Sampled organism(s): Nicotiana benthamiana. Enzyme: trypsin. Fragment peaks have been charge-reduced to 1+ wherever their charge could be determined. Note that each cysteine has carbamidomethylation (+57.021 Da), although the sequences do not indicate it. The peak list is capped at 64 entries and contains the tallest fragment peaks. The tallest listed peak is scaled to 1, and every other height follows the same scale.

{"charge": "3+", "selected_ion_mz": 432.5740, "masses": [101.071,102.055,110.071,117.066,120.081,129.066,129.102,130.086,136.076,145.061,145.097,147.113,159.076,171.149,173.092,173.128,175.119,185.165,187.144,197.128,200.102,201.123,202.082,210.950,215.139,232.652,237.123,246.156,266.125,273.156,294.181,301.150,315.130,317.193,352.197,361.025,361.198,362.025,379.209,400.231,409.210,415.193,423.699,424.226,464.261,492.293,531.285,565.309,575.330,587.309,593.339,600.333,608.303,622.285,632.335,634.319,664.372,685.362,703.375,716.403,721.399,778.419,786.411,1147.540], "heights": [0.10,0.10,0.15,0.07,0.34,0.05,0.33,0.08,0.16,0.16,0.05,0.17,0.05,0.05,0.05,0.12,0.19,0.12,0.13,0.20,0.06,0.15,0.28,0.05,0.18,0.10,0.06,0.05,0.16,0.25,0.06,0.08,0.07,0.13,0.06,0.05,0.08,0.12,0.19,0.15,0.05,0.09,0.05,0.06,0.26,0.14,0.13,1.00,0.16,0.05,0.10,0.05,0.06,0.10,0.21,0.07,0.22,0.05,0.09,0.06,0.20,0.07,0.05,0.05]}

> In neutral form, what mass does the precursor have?
Multiplying (m/z − 1.00728) by 3 gives a neutral mass of 1294.700 Da.

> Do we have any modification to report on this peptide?
None.

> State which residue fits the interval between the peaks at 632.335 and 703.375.
The separation is 71.040, consistent with alanine (A) at residue mass 71.037.

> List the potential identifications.
HQLITATVNNGK
Confidence: very strong

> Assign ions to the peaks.
- y1+, 147.113
- y5+, 531.285
- y6+, 632.335
- y7+, 703.375
- b2+, 266.125
- b3+, 379.209
- b4+, 492.293
- b5+, 593.339
- b6+, 664.372
- y1-H2O+, 129.102
- y1-NH3+, 130.086
- y3-NH3+, 301.150
- y4-NH3+, 415.193
- y7-H2O+, 685.362
- y8-H2O+, 786.411
- b3-H2O+, 361.198
- b5-H2O+, 575.330
- imm. Q, 101.071
- imm. H, 110.071

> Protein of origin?
23 kDa subunit of oxygen evolving system of photosystem II (psbP2, I0B7J6), residues 223 to 234.

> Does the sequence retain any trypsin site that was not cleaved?
No missed sites.